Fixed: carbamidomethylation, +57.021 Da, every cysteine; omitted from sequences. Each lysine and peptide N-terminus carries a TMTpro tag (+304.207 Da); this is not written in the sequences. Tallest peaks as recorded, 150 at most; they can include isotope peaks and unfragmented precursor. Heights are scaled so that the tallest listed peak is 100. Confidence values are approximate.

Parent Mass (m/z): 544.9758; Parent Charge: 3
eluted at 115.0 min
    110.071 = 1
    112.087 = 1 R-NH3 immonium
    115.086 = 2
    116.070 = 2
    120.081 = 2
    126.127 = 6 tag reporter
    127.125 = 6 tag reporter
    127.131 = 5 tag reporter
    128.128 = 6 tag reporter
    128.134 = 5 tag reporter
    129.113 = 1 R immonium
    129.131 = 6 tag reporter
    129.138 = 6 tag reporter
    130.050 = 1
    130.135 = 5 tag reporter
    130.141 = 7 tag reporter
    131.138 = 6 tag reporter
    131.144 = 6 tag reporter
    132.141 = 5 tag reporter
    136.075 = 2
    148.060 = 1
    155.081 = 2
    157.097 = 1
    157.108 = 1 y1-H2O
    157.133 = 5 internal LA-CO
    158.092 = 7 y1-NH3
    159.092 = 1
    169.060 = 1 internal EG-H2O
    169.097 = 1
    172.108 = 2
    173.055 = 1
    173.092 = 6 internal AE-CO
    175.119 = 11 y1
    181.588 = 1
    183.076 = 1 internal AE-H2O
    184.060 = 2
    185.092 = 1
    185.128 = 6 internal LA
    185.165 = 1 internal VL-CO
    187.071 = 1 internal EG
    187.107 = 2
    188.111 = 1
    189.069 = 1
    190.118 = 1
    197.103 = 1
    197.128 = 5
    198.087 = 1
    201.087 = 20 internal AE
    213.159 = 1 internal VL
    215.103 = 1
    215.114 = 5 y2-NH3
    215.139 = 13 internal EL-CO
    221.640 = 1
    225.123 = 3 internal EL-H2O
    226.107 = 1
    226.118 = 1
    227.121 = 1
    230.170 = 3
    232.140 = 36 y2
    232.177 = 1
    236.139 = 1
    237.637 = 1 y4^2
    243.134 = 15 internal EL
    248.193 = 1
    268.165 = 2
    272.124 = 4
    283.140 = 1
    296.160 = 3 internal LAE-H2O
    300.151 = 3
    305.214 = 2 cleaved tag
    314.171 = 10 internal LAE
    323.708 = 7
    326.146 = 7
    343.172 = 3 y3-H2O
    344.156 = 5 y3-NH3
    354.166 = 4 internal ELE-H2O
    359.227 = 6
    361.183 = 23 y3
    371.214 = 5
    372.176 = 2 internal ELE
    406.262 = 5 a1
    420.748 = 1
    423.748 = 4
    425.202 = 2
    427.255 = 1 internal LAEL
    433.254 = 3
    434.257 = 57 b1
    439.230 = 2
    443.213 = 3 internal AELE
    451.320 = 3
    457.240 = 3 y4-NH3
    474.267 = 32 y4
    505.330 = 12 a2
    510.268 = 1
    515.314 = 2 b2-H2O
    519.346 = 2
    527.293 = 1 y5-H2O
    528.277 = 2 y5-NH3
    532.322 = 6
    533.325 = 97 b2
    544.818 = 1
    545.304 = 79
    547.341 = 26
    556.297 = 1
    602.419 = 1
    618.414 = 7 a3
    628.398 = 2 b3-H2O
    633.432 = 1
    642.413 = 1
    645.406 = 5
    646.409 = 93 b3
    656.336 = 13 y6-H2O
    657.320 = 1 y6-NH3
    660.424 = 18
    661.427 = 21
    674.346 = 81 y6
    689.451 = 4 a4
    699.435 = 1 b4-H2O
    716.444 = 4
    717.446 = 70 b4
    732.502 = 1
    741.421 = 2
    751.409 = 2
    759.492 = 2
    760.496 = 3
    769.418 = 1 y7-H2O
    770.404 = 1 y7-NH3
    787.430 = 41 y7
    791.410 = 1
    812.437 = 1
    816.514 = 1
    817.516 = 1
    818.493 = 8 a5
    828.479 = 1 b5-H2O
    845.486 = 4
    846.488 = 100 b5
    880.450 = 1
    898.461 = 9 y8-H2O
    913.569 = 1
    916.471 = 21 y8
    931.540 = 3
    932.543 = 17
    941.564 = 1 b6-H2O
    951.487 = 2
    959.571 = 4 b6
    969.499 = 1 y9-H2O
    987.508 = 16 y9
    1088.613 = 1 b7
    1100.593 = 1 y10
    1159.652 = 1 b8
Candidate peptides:
- EVLAELEALEGR (confidence 99%)
Chemical formula: C65[13C]7H122N16[15N]2O24
Monoisotopic mass: 1631.9055 Da
Precursor mass error: +0.0 ppm
Matched intensity: 76%
Bond coverage: 11 of 11
Measured neutral mass: 1631.906 Da
Order not shown by the fragments: none

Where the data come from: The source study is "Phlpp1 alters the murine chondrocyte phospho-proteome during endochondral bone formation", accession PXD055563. Sampled organism(s): Mus musculus. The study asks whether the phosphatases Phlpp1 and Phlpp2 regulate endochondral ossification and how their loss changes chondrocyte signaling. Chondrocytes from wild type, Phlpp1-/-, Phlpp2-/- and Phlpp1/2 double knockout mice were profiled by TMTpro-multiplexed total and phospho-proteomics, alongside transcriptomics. The sample: material: chondrocytes; extract: total protein (unenriched); fraction: 05. Enzyme used for proteolysis: trypsin. For these measurements the instrument was Orbitrap Fusion Lumos.